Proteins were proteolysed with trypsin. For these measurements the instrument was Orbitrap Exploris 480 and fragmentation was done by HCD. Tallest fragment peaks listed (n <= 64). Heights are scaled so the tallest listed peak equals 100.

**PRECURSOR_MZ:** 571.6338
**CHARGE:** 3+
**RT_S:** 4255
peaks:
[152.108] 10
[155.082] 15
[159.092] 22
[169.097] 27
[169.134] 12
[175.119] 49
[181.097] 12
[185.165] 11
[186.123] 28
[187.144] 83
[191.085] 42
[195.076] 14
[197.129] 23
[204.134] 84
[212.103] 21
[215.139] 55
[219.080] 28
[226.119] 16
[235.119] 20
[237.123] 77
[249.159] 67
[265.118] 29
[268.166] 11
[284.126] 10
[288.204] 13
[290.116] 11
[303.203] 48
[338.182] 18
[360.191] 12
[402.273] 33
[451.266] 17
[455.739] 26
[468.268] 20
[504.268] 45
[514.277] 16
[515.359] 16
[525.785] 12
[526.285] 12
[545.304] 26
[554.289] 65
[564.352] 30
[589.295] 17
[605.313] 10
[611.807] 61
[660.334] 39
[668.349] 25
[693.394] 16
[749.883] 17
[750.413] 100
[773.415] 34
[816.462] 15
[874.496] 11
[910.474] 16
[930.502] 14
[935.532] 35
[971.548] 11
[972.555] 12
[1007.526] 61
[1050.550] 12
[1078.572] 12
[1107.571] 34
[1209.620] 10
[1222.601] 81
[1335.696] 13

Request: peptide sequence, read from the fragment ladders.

The precursor ion at m/z 571.6338 carries charge 3+, so its neutral mass is 1711.880 Da.

The y ladder begins at 19.018 (water plus a proton) and is read from the C-terminus:
y1 175.119: +156.101 = R
y2 338.182: +163.063 = Y
y3 451.266: +113.084 = L/I
y4 564.352: +113.086 = L/I
y5 693.394: +129.042 = E
y6 750.413: +57.019 = G
y7 935.532: +185.119 = K(+57.02)
y8 1050.550: +115.018 = D
y9 1107.571: +57.021 = G
y10 1222.601: +115.030 = D
y11 1335.696: +113.095 = L/I
From the end of the y ladder to the whole peptide (MH+): 377.19 = a gap, not read here

Together the steps give [gap 377.19]LDGDK(cam)GELLYR, with each open stretch written as its mass. Leu and Ile weigh the same, so both are written L.

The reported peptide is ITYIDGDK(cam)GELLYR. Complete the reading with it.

The gap of 377.19 is ITY, calculated 377.195.
Total: 1711.878 Da calculated, 1711.880 Da from the precursor.

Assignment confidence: 0.90
Fragment assignments:
y1	175.119
a2	187.144
b2-H2O	197.129
b2	215.139
internal TY-CO	237.123
internal TY	265.118
y2	338.182
b3-H2O	360.191
y3	451.266
y7 2+	468.268
y8 2+	525.785
y8 2+ isotope	526.285
y9 2+	554.289
y4	564.352
y10 2+	611.807
y11 2+	668.349
y5	693.394
y12 2+	749.883
y6	750.413
y7	935.532
y8	1050.550
y9	1107.571
y10	1222.601
y11	1335.696